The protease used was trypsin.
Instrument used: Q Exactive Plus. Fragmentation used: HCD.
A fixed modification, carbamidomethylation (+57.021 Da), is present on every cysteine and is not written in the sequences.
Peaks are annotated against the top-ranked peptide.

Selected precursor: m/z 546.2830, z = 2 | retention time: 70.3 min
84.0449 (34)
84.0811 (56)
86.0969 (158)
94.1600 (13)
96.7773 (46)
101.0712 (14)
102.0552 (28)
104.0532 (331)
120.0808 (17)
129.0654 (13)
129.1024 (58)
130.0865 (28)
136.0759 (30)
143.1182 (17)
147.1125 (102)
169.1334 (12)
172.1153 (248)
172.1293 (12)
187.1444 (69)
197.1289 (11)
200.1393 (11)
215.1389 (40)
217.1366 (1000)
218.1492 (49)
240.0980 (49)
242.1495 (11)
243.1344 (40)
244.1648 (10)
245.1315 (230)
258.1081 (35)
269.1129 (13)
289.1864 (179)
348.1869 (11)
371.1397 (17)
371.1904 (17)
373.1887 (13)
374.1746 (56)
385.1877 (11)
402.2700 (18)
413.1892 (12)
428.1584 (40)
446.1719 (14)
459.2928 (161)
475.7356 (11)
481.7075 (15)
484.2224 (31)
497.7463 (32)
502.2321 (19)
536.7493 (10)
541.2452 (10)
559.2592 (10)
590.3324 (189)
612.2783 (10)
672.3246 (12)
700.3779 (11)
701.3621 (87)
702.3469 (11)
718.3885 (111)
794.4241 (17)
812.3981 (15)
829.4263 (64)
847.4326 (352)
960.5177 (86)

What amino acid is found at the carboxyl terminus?
K (lysine).

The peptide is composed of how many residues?
Residues: 10.

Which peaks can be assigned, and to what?
147.11: y1 +K; 218.15: y2 +A; 289.19: y3 +A; 402.27: y4 +I; 459.29: y5 +G; 590.33: y6 +M; 718.39: y7 +Q; 847.43: y8 +E; 960.52: y9 +L; 245.13: b2 +ML; 374.17: b3 +E; 502.23: b4 +Q; 129.10: y1-H2O; 130.09: y1-NH3; 200.14: y2-H2O; 701.36: y7-NH3; 829.43: y8-H2O; 484.22: b4-H2O; 217.14: a2; 215.14: internal-LE-CO; 240.10: internal-EQ-H2O; 242.15: internal-GIA; 243.13: internal-LE; 258.11: internal-EQ; 371.19: internal-LEQ; 373.19: internal-MGIA; 446.17: internal-EQMG; 84.04: immonium E-H2O; 84.08: immonium K-NH3; 86.10: immonium L/I; 101.07: immonium Q; 102.06: immonium E; 104.05: immonium M

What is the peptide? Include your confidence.
MLEQMGIAAK, 0.99